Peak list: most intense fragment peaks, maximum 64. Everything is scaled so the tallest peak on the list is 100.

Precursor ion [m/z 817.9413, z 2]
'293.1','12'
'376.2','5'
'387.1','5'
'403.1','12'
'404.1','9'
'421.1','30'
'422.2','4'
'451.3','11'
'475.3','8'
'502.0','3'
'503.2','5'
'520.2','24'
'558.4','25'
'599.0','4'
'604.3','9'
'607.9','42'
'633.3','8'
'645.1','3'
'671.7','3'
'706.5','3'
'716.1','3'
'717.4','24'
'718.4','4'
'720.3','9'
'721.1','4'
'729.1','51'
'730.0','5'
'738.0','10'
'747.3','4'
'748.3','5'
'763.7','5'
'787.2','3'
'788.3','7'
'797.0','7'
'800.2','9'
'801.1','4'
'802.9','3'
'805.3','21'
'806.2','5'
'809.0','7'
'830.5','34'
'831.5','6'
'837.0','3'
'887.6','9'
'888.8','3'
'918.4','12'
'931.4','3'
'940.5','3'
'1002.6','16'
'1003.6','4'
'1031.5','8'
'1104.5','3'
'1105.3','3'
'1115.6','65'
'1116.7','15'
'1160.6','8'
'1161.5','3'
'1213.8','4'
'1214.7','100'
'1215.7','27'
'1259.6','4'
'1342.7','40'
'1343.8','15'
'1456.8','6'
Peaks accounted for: b(9) at 1214.7, b(8) at 1115.6, b(10) at 1342.7, b(5) at 830.5, y(3) at 421.1, b(9) 13C at 1215.7, y(4) at 520.2, b(4) at 717.4, y(7) at 805.3, b(7) at 1002.6, b(10) 13C at 1343.8, b(8) 13C at 1116.7, y(8) at 918.4, y(2) at 293.1, y(3)-H2O at 403.1, b(3) at 604.3, b(6) at 887.6, y(9) at 1031.5, y(10) at 1160.6, b(2) at 475.3, y(5) at 633.3, precursor-H2O²⁺ at 809.0, y(7)-NH3 at 788.3, b(5) 13C at 831.5, b(11) at 1456.8, y(6) at 748.3, y(4)-NH3 at 503.2, y(7) 13C at 806.2, b(1) at 376.2, b(4) 13C at 718.4, b(7) 13C at 1003.6, y(11) at 1259.6, y(3) 13C at 422.2, y(7)-H2O at 787.2, y(10) 13C at 1161.5
ID: [TMTpro]-AVELLGDIVQNC[Carbamidomethyl]
ID confidence: 99%
Elemental formula: C64[13C]7H120N16[15N]2O23S
Calculated monoisotopic mass: 1633.8670 Da
Matched intensity: 70%
Bonds covered: 11 of 11
Precursor neutral mass: 1633.868 Da
Peptide ends: one end was not made by the enzyme

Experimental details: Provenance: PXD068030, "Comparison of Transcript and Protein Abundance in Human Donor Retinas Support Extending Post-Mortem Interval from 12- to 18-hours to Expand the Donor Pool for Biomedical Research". The sample under study is from Homo sapiens. Experimental condition: material: retina (macular punch inferior to fovea); mixed in multiplex: post-mortem interval 12 h and 18 h, 7 donors; fraction: high pH fraction 25% acetonitrile. Protease: trypsin. Spectra were acquired by CID fragmentation; the instrument was Orbitrap Eclipse. The fragment scans are low resolution (about ±0.5 m/z).